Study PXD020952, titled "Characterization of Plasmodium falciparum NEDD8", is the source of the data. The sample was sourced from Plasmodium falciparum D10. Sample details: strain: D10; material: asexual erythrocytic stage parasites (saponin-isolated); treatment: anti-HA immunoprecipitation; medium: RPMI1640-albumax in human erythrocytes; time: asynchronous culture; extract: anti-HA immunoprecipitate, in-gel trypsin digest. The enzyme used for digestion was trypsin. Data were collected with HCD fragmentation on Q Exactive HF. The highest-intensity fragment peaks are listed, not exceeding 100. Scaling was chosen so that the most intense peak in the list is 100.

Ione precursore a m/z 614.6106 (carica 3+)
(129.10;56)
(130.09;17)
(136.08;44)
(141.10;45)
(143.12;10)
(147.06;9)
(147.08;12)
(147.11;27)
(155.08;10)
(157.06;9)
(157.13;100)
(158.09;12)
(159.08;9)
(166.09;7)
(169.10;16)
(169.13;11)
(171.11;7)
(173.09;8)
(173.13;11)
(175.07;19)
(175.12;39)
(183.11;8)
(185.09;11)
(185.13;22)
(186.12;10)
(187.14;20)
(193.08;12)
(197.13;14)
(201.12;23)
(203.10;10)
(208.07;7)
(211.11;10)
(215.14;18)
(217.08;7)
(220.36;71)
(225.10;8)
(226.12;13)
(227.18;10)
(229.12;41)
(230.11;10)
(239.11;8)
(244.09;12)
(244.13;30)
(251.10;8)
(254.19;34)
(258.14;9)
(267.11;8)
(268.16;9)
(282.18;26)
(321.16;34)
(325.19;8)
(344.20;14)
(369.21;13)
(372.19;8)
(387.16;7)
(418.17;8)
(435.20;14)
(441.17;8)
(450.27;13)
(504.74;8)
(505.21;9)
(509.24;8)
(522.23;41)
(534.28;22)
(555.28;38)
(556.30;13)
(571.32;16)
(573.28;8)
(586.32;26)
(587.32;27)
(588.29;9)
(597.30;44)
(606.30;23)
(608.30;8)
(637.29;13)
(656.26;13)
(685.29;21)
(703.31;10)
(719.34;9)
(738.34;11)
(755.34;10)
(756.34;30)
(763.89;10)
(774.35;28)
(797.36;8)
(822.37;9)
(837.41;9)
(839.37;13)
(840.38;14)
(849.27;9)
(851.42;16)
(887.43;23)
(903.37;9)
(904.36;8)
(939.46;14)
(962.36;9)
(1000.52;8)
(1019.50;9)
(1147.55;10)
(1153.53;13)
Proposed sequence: ALDTSHTNVM[Oxidation]AYSNC[Propionamide]K
Posterior probability: 90%
Other possibilities: none found
Mods: oxidation on M10 and propionamide on C15 | Elemental formula: C75H120N22O28S2 | Theoretical neutral mass: 1840.8084 Da | Precursor mass error: +0.9 ppm | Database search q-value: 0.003
Peak identities:
| m/z | ion |
|---|---|
| 129.10 | y1-H2O |
| 130.09 | y1-NH3 |
| 136.08 | immonium Y |
| 147.11 | y1 |
| 157.13 | a2 |
| 185.13 | b2 |
| 321.16 | y2 |
| 418.17 | y3-NH3 |
| 435.20 | y3 |
| 441.17 | internal DTSH |
| 505.21 | y4-NH3 |
| 522.23 | y4 |
| 685.29 | y5 |
| 756.34 | y6 |
| 822.37 | b8-H2O |
| 839.37 | y7-CH4SO |
| 840.38 | b8 |
| 903.37 | y7 |
| 939.46 | b9 |
| 1153.53 | y10-CH4SO |